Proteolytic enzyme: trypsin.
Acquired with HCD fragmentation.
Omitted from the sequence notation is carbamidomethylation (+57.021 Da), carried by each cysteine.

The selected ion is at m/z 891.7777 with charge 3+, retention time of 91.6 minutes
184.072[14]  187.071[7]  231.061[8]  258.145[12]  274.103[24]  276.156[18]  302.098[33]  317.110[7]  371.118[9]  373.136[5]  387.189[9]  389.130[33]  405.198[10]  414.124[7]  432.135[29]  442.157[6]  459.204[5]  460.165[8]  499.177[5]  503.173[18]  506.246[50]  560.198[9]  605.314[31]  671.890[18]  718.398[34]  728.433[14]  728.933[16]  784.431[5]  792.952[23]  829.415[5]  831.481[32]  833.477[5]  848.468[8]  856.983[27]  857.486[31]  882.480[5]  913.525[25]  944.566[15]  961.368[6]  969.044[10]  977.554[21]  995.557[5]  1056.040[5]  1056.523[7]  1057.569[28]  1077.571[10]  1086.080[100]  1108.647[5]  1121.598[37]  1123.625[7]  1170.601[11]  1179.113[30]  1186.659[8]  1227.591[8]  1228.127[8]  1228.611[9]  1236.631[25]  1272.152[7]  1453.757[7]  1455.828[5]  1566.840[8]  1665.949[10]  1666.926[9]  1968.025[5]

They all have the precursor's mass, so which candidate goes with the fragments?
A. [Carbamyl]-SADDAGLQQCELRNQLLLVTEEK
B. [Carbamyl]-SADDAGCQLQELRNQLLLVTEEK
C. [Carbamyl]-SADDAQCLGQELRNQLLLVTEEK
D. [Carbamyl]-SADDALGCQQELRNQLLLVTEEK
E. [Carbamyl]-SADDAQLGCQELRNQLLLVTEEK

B
Ion types: b and y; matched: 22 for A, 25 for B, 22 for C, 22 for D and 22 for E.

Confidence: 0.99
Interpreted peaks: y2+ at 276.156; y3+ at 405.198; y4+ at 506.246; y5+ at 605.314; y6+ at 718.398; y7+ at 831.481; y8+ at 944.566; y10+ at 1186.659; y11++ at 671.890; y12++ at 728.433; y13++ at 792.952; y14++ at 856.983; y15++ at 913.525; y16++ at 977.554; y17++ at 1057.569; y18++ at 1086.080; y19++ at 1121.598; y20++ at 1179.113; y21++ at 1236.631; y22++ at 1272.152; b3+ at 317.110; b4+ at 432.135; b5+ at 503.173; b6+ at 560.198; b9+ at 961.368; y2-H2O+ at 258.145; y3-H2O+ at 387.189; y14-NH3++ at 848.468; y16-NH3++ at 969.044; y18-NH3++ at 1077.571; y20-NH3++ at 1170.601; b2-H2O+ at 184.072; b4-H2O+ at 414.124; int(AD) at 187.071; int(DD) at 231.061; int(ADD) at 302.098; int(ADDA) at 373.136; int(GCQL) at 459.204; y12++ iso1 at 728.933; y14++ iso1 at 857.486